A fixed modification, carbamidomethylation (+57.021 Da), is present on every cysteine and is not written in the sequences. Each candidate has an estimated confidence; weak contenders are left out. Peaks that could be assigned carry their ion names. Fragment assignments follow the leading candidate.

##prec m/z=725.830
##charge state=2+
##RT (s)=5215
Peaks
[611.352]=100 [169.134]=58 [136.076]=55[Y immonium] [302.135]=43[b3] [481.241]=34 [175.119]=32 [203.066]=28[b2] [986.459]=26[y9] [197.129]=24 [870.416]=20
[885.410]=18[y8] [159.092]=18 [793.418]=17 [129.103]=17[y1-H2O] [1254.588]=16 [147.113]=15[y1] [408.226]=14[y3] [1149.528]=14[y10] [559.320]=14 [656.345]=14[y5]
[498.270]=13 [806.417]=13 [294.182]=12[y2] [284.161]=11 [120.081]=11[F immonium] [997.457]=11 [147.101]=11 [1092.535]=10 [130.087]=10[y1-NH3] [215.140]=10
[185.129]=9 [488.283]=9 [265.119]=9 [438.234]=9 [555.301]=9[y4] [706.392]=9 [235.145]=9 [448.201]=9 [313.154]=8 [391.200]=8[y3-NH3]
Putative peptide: SDVYTGGDTFNFK (almost certain, 99%)
PTMs: none | Chemical formula: C65H91N15O23 | Matched intensity: 38% | Bond coverage: 9 of 12 | Measured neutral mass: 1449.645 Da | Peptide ends: one end was not made by the enzyme | Residues whose order the peaks leave open: S1-D2, G6-D8

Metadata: The sample analysed here came from Chlamydomonas reinhardtii. Protein cleavage by trypsin. These are HCD spectra acquired on Q Exactive HF.